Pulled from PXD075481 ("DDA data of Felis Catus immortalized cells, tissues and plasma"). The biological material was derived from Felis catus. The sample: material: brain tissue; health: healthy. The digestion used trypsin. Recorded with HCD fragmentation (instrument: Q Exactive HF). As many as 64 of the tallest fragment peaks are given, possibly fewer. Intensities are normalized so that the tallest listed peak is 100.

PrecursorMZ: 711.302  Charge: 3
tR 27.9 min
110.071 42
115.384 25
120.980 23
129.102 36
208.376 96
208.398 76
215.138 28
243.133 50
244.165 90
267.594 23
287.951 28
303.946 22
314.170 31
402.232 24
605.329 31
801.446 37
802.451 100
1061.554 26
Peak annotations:
  244.165 y2 +PK
  402.232 y4 +SA
  243.133 b2 +LE
  314.170 b3 +A
  129.102 y1-18
  215.138 a2
  110.071 Imm-H
What it could be:
1) LEAVSHASDMHC(+57.02)GYGDSAPK | 0.60
Neutral mass: 2130.884 Da